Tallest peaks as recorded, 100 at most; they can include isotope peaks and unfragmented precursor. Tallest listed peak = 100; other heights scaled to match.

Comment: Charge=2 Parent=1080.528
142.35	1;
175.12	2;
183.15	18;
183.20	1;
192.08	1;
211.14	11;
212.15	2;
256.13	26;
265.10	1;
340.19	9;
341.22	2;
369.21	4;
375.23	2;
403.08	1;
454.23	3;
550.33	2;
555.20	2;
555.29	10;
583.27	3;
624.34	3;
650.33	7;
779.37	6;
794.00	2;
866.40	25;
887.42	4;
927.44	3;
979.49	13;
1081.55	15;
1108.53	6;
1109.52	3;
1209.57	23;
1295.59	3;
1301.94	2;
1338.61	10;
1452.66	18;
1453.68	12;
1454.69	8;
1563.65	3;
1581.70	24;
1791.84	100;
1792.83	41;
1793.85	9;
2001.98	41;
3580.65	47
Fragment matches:
| m/z | ion |
|---|---|
| 175.12 | y1 |
| 375.23 | y3 |
| 650.33 | y6 |
| 779.37 | y7 |
| 866.40 | y8 |
| 979.49 | y9 |
| 1108.53 | y10 |
| 1209.57 | y11 |
| 1338.61 | y12 |
| 1452.66 | y13 |
| 1581.70 | y14 |
| 1791.84 | y16 |
| 2001.98 | y18 |
| 256.13 | b3 |
| 369.21 | b4 |
| 887.42 | y16-H2O^2 |
| 341.22 | a4 |
| 183.15 | int. PL-CO |
| 211.14 | int. PL |
| 340.19 | int. PLE |
| 454.23 | int. PLEN |
| 583.27 | int. PLENE |
| 212.15 | int. PL+i |
| 1792.83 | y16+i |
Putative peptide: SAPLPLENETEISESGMTVR
Reliability: 99%
Could also be: none
Bonds covered: 14 of 19 | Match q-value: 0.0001 | Organism: Homo sapiens

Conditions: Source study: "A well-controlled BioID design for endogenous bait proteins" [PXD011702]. This sample is of Homo sapiens origin. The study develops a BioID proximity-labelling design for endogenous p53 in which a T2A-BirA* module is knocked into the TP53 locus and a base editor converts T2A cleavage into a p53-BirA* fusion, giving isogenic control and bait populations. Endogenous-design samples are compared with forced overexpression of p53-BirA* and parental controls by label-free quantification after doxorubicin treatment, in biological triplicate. Sample details: strain: HCT116; material: cells; treatment: doxorubicin and biotin; dose: doxorubicin 1 µM; biotin 50 µM; time: 24 h; medium: McCoy's 5A with dialyzed FBS; extract: streptavidin enrichment of biotinylated proteins. The proteins underwent trypsin digestion. Source instrument: Q Exactive. The software merged each recognised isotope cluster into one peak at charge 1.